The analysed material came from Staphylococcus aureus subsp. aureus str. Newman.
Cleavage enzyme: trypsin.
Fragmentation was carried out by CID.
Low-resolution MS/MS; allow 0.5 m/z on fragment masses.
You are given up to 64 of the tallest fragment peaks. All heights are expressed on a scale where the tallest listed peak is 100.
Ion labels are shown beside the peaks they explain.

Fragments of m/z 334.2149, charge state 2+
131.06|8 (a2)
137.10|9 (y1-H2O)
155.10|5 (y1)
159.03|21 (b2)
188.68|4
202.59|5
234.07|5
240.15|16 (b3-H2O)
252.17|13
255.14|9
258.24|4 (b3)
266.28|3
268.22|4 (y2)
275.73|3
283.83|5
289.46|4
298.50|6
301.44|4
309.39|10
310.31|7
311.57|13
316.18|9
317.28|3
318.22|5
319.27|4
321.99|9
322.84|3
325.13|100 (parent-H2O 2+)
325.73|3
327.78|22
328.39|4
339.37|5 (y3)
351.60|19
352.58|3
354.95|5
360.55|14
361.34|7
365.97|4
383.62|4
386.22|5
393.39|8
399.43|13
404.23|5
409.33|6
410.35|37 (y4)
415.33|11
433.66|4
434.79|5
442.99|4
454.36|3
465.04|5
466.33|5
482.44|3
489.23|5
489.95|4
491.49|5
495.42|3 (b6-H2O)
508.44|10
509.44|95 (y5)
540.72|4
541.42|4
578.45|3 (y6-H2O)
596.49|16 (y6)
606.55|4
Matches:
1) ASVAALK(+8) (0.99)
Modifications: a heavy SILAC label on K7 | Molecular formula: C23[13C]6H54N6[15N]2O9 | Precursor error: -0.5 ppm | Bond coverage: 6 of 6 | Order taken from the database: none